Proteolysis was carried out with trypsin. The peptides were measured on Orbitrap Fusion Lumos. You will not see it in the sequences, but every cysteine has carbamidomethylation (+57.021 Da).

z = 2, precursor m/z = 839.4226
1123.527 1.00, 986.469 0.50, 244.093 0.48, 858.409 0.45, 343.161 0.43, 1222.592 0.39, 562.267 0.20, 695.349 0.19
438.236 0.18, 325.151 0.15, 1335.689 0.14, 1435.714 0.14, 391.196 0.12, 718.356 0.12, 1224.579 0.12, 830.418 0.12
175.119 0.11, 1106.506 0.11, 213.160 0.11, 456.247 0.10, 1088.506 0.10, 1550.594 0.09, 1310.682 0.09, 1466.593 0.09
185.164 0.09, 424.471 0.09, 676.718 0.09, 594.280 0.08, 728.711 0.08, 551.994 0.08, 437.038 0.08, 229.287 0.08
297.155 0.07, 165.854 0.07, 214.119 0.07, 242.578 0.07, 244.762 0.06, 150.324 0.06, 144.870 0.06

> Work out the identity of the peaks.
175.119 = y1 +R | 695.349 = y6 | 858.409 = y7 +Y | 986.469 = y8 +Q | 1123.527 = y9 +H | 562.267 = y9++ | 1222.592 = y10 +V | 1335.689 = y11 +L | 244.093 = b2 +EN | 343.161 = b3 +V | 456.247 = b4 +L | 1106.506 = y9-NH3 | 325.151 = b3-H2O | 438.236 = b4-H2O | 830.418 = precursor-H2O++ | 185.164 = VL-CO internal | 213.160 = VL internal | 214.119 = NV internal

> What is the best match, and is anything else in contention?
ENVLVHQYGFQTSR 0.99